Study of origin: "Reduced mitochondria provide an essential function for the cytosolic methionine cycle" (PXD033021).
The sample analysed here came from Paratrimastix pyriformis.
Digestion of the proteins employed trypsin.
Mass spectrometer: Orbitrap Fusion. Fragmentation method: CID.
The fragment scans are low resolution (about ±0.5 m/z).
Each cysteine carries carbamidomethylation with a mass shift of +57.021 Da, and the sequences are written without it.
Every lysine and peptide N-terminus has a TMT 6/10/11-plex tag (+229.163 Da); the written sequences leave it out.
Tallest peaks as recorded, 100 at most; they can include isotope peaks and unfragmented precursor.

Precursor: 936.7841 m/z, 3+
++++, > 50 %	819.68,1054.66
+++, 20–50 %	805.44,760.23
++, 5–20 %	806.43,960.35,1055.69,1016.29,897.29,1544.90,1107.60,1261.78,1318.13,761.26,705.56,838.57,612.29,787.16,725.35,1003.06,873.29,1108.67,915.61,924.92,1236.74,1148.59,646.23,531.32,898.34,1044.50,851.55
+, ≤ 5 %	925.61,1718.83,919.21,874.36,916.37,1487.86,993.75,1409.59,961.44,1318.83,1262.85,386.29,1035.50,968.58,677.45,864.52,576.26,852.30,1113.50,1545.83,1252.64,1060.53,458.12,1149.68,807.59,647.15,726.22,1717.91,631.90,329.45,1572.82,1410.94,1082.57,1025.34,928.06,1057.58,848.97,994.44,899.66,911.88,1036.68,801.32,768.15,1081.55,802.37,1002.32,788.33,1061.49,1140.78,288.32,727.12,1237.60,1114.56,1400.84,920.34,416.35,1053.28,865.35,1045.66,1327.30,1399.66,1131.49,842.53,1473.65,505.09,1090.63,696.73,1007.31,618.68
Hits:
1. FQATQPGTSDFYEFSLNDDQLR: 0.99
Monoisotopic mass: 2807.3241 Da
Intensity explained: 29%
Backbone bonds with an ion: 12 of 21
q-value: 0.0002
From protein: Uncharacterized protein (PAPYR_5148, A0ABQ8UIM6)
Residues: 30-51
Protein's organism: Paratrimastix pyriformis
Measured neutral mass: 2807.330 Da
Order not shown by the fragments: F1-A3, P6-T8, S9-F11, D19-R22
Peaks accounted for:
* 531.32 = y4
* 576.26 = b3
* 646.23 = y5
* 647.15 = y5 isotope
* 677.45 = b4
* 705.56 = b11 2+
* 760.23 = y6
* 761.26 = y6 isotope
* 805.44 = b5
* 806.43 = b5 isotope
* 873.29 = y7
* 874.36 = y7 isotope
* 960.35 = y8
* 961.44 = y8 isotope
* 968.58 = b15 2+
* 1060.53 = b8
* 1061.49 = b8 isotope
* 1107.60 = y9
* 1108.67 = y9 isotope
* 1399.66 = y11
* 1400.84 = y11 isotope
* 1409.59 = b11
* 1572.82 = b12